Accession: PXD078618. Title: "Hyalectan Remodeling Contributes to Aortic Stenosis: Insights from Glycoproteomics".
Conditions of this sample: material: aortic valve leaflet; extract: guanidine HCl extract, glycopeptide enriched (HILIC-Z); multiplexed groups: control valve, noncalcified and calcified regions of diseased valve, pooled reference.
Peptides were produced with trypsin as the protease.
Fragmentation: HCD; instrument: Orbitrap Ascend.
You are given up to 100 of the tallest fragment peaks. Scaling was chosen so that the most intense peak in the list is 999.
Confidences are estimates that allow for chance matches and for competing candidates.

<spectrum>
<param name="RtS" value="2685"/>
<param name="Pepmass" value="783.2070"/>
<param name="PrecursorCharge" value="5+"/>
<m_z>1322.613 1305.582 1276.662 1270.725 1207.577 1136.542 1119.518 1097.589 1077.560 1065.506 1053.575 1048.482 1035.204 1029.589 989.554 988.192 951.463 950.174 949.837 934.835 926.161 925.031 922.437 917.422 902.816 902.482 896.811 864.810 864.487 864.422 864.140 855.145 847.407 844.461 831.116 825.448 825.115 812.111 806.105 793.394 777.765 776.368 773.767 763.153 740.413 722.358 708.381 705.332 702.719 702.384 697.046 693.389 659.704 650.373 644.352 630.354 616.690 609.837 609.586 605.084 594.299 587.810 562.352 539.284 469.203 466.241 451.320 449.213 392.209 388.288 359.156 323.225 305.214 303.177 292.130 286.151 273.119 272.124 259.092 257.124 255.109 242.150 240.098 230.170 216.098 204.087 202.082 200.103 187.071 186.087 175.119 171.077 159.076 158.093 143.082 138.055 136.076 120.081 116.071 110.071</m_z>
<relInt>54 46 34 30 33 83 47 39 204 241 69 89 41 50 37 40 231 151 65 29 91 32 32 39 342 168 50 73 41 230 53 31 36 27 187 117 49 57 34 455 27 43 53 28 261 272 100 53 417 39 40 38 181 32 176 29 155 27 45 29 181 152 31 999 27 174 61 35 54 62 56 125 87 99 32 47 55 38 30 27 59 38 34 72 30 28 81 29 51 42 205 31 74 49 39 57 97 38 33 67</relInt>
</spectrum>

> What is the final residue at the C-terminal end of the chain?
Residue: arginine (R).

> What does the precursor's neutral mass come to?
3910.999 Da, the result of (m/z minus 1.00728) times 5.

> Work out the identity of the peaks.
{"y1 +R": 175.119, "y2 +Q": 303.177, "y3 +Y": 466.241, "y4 +Q": 594.299, "y5 +Q": 722.358, "y6 +A": 793.394, "y8 +SA": 951.463, "y9 +N": 1065.506, "y10 +A": 1136.542, "y11 +A": 1207.577, "y12 +D": 1322.613, "b7": 1077.560, "b7++": 539.284, "b8++ +P": 587.810, "b9++ +L": 644.352, "b10++ +Q": 708.381, "b11+++ +K(+304.21)": 616.690, "b12+++ +E": 659.704, "b13++ +E": 1053.575, "b13+++": 702.719, "b14+++ +L": 740.413, "b16+++ +QS": 812.111, "b17+++ +G": 831.116, "b18+++ +V": 864.140, "b19+++ +D": 902.482, "b20+++ +A": 926.161, "b21+++ +A": 949.837, "y1-NH3": 158.093, "y2-NH3": 286.151, "y3-NH3": 449.213, "y5-NH3": 705.332, "y6-NH3": 776.368, "y9-NH3": 1048.482, "y10-NH3": 1119.518, "y12-NH3": 1305.582, "b5-NH3": 844.461, "internal AA": 143.082, "internal SA": 159.076, "internal GQ": 186.087, "internal DA": 187.071, "internal AQ": 200.103, "internal NS": 202.082, "internal QS": 216.098, "internal LQ": 242.150, "internal QSG-H2O": 255.109, "internal QQ": 257.124, "internal EE": 259.092, "internal GVD": 272.124, "internal QSG": 273.119, "internal QY": 292.130, "internal SGVD": 359.156, "internal K(+304.21)E": 562.352, "internal PLQK(+304.21)EE": 1029.589, "imm Y": 136.076, "tag ion": 305.214, "b19+++ iso1": 902.816, "b21+++ iso1": 950.174}

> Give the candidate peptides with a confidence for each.
  (+304.21)-RQSGQTDPLQK(+304.21)EELQSGVDAANSAAQQYQR (prob. 99%)

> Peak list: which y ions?
y1, y2, y3, y4, y5, y6, y8, y9, y10, y11 and y12.

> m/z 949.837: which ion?
m/z 949.837, ion b21+++, the first 21 residues (RQSGQTDPLQKEELQSGVDAA), charge 3+.